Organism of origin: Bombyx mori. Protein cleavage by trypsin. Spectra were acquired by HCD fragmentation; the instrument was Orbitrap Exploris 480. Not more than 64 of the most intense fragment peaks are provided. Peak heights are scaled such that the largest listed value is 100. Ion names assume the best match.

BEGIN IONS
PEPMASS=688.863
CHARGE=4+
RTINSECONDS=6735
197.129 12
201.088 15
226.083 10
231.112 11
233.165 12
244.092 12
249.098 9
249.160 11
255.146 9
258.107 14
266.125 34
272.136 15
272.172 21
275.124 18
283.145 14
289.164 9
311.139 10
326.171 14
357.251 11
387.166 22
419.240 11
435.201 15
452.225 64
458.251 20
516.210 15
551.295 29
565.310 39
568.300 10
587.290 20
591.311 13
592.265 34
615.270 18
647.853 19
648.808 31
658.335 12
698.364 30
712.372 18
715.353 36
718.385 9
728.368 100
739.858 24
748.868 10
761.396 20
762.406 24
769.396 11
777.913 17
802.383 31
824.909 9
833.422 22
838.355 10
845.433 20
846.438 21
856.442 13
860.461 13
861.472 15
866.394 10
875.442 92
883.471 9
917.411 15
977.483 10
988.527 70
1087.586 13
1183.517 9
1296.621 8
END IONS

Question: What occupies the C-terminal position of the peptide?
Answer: Arginine, written R.

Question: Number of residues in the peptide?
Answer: The peptide is 21 residues long.

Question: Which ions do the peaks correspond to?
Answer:
- 289.164: y2
- 452.225: y3
- 565.310: y4
- 728.368: y5
- 875.442: y6
- 988.527: y7
- 1087.586: y8
- 266.125: b2
- 615.270: b4
- 856.442: b6
- 591.311: b9^2
- 647.853: b10^2
- 712.372: b11^2
- 769.396: b12^2
- 833.422: b13^2
- 272.136: y2-NH3
- 435.201: y3-NH3
- 777.913: y12-NH3^2
- 249.098: b2-NH3
- 824.909: b13-NH3^2
- 197.129: int. PV
- 226.083: int. EN-H2O
- 244.092: int. EN
- 283.145: int. FY-CO
- 311.139: int. FY
- 326.171: int. PVE
- 568.300: int. PVELE

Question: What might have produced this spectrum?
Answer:
* HQWYLKPVELENQVLFYIYNR, confident
Another precursor seems to contribute: AEVYSHVHMELISVDQDSGAEWPR, charge 4, m/z 689.58; its peaks: b2 201.088, y2 272.172, y3 458.251, y4 587.290, y5 658.335, y6 715.353, y7 802.383, y8 917.411, b10 1183.517